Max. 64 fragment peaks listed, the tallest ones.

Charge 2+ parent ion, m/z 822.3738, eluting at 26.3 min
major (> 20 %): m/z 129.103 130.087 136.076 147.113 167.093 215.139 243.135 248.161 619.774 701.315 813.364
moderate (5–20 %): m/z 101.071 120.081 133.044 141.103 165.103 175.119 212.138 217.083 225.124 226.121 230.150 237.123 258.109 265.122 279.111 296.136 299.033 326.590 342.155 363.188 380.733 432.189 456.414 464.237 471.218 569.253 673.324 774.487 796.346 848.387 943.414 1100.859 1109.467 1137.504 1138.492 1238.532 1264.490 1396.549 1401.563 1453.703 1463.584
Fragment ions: 147.113 y1 +K | 248.161 y2 +T | 363.188 y3 +D | 464.237 y4 +T | 796.346 y7 +TC[+57.0215]A | 943.414 y8 +F | 1137.504 y9 +H[+57.0215] | 569.253 y9²⁺ | 1238.532 y10 +T | 619.774 y10²⁺ | 243.135 b2 +EI | 701.315 b5 +YTH[+57.0215] | 848.387 b6 +F | 1109.467 b8 +TC[+57.0215] | 129.103 y1-H2O | 130.087 y1-NH3 | 230.150 y2-H2O | 225.124 b2-H2O | 215.139 a2 | 813.364 precursor-H2O²⁺ | 217.083 int TD | 296.136 int TH[+57.0215] | 342.155 int H[+57.0215]F | 120.081 immonium F | 133.044 immonium C(cam) | 136.076 immonium Y
Possible peptides:
1. EIYTH[+57.0215]FTC[+57.0215]ATDTK, high, 90%
Chemical formula: C71H106N18O25S; Bond coverage: 10 of 12; Observed mass: 1642.733 Da; Order taken from the database: E1-I2, T7-C8

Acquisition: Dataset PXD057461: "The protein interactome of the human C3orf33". Sample origin: Homo sapiens. Sample conditions: strain: U2OS; material: cells; genotype: stable expression of 3xFlag-tagged C3orf33; treatment: anti-Flag affinity purification; medium: DMEM high glucose with 10% FBS; extract: anti-Flag bead eluate (3xFlag peptide competition). enzyme=trypsin. Acquisition was done on Q Exactive.